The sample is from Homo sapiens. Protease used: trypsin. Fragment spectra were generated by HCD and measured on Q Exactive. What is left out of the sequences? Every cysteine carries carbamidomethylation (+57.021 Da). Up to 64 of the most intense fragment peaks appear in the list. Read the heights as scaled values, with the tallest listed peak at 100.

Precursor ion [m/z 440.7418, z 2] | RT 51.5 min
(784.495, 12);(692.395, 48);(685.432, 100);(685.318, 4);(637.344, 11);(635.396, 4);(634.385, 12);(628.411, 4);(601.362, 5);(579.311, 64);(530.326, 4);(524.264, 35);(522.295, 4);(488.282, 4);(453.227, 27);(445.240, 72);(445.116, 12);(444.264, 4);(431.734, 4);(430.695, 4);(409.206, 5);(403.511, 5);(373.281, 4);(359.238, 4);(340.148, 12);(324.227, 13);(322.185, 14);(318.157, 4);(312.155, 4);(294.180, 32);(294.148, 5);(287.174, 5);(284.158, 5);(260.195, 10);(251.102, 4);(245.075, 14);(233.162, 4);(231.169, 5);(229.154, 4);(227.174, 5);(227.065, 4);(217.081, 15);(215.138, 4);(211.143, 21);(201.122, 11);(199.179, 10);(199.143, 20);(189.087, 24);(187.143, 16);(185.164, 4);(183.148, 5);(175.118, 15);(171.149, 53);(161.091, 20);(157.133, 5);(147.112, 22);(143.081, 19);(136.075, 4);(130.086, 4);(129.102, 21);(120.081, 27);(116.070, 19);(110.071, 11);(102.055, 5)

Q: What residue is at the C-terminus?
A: That is lysine (K).

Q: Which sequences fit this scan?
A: STIGIDFK, probability 0.99

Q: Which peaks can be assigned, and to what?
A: imm(F) = 120.08 | y1-H2O = 129.10 | y1-NH3 = 130.09 | y1 = 147.11 | a2 = 161.09 | b2 = 189.09 | b3-H2O = 284.16 | y2 = 294.18 | y3 = 409.21 | p-H2O++ = 431.73 | y4 = 522.30 | y5 = 579.31 | y6 = 692.40

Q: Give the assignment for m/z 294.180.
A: m/z 294.180 is labelled y2, which refers to the last 2 residues (FK), charge 1+.